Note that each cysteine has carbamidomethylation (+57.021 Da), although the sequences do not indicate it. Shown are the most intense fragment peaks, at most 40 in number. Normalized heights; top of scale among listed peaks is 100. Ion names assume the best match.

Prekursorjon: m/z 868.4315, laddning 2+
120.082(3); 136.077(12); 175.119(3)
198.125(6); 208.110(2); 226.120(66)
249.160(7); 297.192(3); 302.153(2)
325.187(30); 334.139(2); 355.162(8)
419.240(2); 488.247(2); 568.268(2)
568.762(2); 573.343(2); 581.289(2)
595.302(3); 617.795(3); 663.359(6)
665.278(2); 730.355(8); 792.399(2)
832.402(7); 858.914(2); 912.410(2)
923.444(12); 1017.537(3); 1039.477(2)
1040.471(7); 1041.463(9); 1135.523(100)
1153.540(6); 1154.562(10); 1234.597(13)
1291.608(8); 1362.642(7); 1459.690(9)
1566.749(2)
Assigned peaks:
mz,ion
175.119,y1 +R
663.359,y6
792.399,y7 +E
923.444,y8 +M
1135.523,y10 +PD
568.268,y10++
1234.597,y11 +V
617.795,y11++
1362.642,y12 +Q
1459.690,y13 +P
730.355,y13++
249.160,a2
325.187,int(PQV)
334.139,int(EGF)
120.082,Imm-F
136.077,Imm-Y
Proposed sequence: YLPQVPDMEGFANVR
Chance of being right: 0.99
Modifications: none; Precursor error: +4.9 ppm; Bond coverage: 8 of 14; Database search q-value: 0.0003; Protein: ABC transporter, ATP-binding protein (BruAb1_1738, Q57BC8); Location: 72-86
Further peaks fit a co-eluting peptide: APGFAHLQAMDFLCR [z=2] - b3 226.120, b6 581.289, y4 595.302, y7 912.410, y8 1040.471

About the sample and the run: Sample source (organism): Brucella abortus. Brucella abortus was exposed for 3 h to seven single stresses (serum, nutrient starvation, acid/heat/salt/osmotic, peroxide/nitric oxide, oxygen deficiency, iron limitation, polymyxin B) and a combined multi-stress, then compared with a control grown in tryptic soy broth. Label-free proteomics quantified the proteome changes, with two biological and two technical replicates per condition. Sample conditions: strain: 104-M; material: cells. Peptides were generated by digestion with trypsin. Mass spectrometer: Q Exactive.